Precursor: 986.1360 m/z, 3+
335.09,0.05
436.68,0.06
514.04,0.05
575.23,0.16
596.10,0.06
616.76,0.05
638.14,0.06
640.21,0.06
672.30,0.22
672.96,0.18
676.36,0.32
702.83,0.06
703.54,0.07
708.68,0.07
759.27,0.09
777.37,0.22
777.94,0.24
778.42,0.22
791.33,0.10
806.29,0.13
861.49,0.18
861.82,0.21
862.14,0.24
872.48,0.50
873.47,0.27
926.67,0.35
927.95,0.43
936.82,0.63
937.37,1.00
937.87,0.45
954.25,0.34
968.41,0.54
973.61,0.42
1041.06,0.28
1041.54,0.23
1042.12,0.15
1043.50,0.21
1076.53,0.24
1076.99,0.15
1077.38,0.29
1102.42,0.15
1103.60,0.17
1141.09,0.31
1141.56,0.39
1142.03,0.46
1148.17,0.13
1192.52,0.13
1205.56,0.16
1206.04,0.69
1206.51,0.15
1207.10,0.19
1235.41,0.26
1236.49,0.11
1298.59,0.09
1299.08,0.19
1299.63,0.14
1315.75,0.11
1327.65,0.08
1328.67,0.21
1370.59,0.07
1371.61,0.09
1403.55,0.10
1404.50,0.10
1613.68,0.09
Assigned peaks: 575.23 y5; 676.36 y6 +T; 872.48 y8 +PV; 436.68 y8^2+; 973.61 y9 +T; 1102.42 y10 +E; 672.30 y12^2+ +KI; 777.94 y14^2+ +PI; 861.82 y16^2+ +PA; 1041.06 y19^2+ +DDE; 1076.53 y20^2+ +A; 1206.04 y22^2+ +EE; 1299.08 y23^2+ +W; 1370.59 y25^2+ +SG; 1235.41 b11; 1403.55 b13 +PA; 1613.68 b15 +PI; 927.95 b17^2+ +KI; 1141.09 y21^2+ or b21^2+; 873.47 y8 isotope; 1236.49 b11 isotope; 1404.50 b13 isotope
Top candidate: DTSGWEEADDEPAPIKIETPVTPTETK
Probability correct: 99%
PTMs: none | Monoisotopic mass: 2955.3873 Da | Mass error: -0.4 ppm | Explained intensity: 38% | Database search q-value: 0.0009 | From protein: Coronin-like protein (CRN1, Q06440) | Residues: 499-525 | Species: Saccharomyces cerevisiae | Precursor neutral mass: 2955.386 Da | Stretches of unproven order: D1-T2, S3-G4, D9-E11, P12-A13, P14-I15, K16-I17, P20-V21, P23-K27

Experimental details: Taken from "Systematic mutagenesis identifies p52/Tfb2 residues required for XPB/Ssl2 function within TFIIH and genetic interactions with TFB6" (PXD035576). This sample is of Saccharomyces cerevisiae origin. The sample: material: Rad3-protein A immunoprecipitate (TFIIH) from whole-cell extract; medium: CSM minus leucine; extract: IgG pull-down, TEV elution, trypsin digest. The peptides come from proteins digested with trypsin. MS used: Orbitrap Eclipse. Low-resolution MS/MS; allow 0.5 m/z on fragment masses.